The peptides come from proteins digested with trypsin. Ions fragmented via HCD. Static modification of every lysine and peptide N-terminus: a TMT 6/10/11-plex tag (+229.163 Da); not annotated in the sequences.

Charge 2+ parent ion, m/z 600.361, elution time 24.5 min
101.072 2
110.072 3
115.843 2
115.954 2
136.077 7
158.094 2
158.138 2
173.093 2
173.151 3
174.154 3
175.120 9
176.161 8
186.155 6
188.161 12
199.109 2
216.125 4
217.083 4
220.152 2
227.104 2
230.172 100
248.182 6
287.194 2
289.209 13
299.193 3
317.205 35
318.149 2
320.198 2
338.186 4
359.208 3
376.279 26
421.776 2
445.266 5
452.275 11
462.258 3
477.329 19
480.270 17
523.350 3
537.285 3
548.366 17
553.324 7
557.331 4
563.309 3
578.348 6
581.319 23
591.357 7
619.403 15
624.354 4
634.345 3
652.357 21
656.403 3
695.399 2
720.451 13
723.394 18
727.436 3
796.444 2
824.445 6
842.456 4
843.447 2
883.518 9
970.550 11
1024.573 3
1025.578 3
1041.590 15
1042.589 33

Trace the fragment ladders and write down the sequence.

Precursor (2+) at m/z 600.361: neutral mass 1198.707 Da.

y series read C-terminus first; origin at water plus a proton (19.018):
y1 376.279: +357.261 = K(+229.16)
y2 477.329: +101.050 = T
y3 548.366: +71.037 = A
y4 619.403: +71.037 = A
y5 720.451: +101.048 = T
y6 883.518: +163.067 = Y
Whole peptide (MH+) minus the last y ion: 316.20 = S with the terminal +229.16

The b ladder begins at 1.007 (a proton) and is read from the N-terminus:
b1 317.205: +316.198 = S with the terminal +229.16
b2 480.270: +163.065 = Y
b3 581.319: +101.049 = T
b4 652.357: +71.038 = A
b5 723.394: +71.037 = A
b6 824.445: +101.051 = T
Whole peptide (MH+, less water) minus the last b ion: 357.26 = K(+229.16)

With a calculated mass of 1198.696 Da, SYTAATK is the matched peptide.

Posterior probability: 99%
Assigned peaks: 230.172: whole tag, 317.205: b1, 376.279: y1, 581.319: b3, 652.357: b4, 477.329: y2, 723.394: b5, 548.366: y3, 480.270: b2, 619.403: y4, 289.209: a1, 720.451: y5, 452.275: a2, 883.518: y6, 591.357: prec-H2O 2+, 136.077: imm. Y, 553.324: a3, 824.445: b6, 634.345: b4-H2O, 563.309: b3-H2O, 462.258: b2-H2O, 695.399: a5, 796.444: a6, 173.093: internal-TA